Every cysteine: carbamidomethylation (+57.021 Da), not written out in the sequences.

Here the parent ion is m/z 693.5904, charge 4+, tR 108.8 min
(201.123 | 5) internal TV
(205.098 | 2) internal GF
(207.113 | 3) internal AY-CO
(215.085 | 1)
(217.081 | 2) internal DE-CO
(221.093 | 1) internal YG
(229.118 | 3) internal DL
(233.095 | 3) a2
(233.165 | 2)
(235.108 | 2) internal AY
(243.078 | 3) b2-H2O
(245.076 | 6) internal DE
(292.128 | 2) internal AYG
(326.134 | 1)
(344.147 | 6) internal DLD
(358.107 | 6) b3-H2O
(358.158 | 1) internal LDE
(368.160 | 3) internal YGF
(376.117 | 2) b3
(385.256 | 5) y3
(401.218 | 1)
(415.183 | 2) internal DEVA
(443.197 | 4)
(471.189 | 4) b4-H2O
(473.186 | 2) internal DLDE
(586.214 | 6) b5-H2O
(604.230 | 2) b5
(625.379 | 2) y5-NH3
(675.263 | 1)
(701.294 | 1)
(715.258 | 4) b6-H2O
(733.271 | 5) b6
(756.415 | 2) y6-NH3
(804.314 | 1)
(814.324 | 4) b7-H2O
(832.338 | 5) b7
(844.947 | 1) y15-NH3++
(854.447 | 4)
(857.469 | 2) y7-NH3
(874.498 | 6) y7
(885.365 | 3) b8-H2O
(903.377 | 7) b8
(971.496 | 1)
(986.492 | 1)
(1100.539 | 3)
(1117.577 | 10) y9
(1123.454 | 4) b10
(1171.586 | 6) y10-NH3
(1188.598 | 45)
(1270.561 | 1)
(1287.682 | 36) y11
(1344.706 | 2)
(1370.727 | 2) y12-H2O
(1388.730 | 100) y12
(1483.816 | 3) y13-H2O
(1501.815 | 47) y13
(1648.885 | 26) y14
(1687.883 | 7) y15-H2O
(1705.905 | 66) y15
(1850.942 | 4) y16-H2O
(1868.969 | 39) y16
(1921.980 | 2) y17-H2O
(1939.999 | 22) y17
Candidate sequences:
* EMDLDEVAYGFLTVANETMTRPIR | 99%
Modifications: none; Precursor mass error: +0.7 ppm; Matched intensity: 87%; Protein match: 5-oxoprolinase (SMACR_03136, A0A8S8ZXX1); Position in protein: 472-495; Precursor neutral mass: 2770.332 Da

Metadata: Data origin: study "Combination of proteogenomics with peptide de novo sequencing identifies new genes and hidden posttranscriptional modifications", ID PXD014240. Sample: Sordaria macrospora. Conditions of this sample: strain: R19027 (wild type); genotype: wild type; genome: PRJNA391581; material: mycelium; time: 7 days; medium: BMM liquid medium; method: trypsin digestion, pH 8. The proteins had been digested by trypsin.